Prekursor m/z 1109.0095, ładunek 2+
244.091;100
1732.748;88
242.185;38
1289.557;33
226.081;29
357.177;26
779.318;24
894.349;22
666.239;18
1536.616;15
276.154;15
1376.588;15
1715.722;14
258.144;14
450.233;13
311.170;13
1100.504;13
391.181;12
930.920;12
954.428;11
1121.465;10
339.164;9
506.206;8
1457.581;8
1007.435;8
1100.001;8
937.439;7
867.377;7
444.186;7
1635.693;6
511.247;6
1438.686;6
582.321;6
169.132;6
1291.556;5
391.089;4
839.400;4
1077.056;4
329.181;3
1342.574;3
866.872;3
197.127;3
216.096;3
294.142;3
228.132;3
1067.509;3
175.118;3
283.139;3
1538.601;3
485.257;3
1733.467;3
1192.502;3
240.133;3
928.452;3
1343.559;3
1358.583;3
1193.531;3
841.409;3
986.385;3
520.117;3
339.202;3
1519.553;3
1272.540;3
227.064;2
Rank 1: ENLKPVC(+57.02)SPANLDLC(+57.02)DDEK (secure, 99%)
Modified residues: carbamidomethylation on C7 and carbamidomethylation on C15 | Chemical formula: C91H149N25O35S2 | Matched intensity: 86% | Backbone bonds with an ion: 16 of 18 | Protein's organism: Phaeodactylum tricornutum | Order taken from the database: E1-N2, E18-K19
Assigned peaks: 169.132 [int(PV-CO)], 197.127 [int(PV)], 216.096 [a_2], 226.081 [b_2-H2O], 227.064 [b_2-NH3], 228.132 [int(NL)], 242.185 [int(LK)], 244.091 [b_2], 258.144 [y_2-H2O], 276.154 [y_2], 283.139 [int(PAN)], 329.181 [a_3], 339.164 [b_3-H2O], 357.177 [b_3], 391.089 [int(C(+57.02)DD)], 391.181 [y_3], 444.186 [int(PVC(+57.02)S)], 506.206 [y_4], 511.247 [int(PANLD)], 582.321 [b_5], 666.239 [y_5], 779.318 [y_6], 841.409 [b_7], 866.872 [y_15(2+)], 867.377 [y_15(2+) iso1], 894.349 [y_7], 928.452 [b_8], 930.920 [y_16(2+)], 1007.435 [y_8], 1100.001 [precursor-H2O(2+)], 1100.504 [precursor-NH3(2+)], 1121.465 [y_9], 1192.502 [y_10], 1272.540 [y_11-NH3], 1289.557 [y_11], 1358.583 [y_12-H2O], 1376.588 [y_12], 1438.686 [b_13], 1536.616 [y_13], 1635.693 [y_14], 1715.722 [y_15-NH3], 1732.748 [y_15]

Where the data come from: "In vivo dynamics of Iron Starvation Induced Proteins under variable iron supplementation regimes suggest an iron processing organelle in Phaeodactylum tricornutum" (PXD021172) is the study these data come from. organism=Phaeodactylum tricornutum. Sample conditions: material: cells. The protease here was trypsin. Instrument for these spectra: Q Exactive Plus.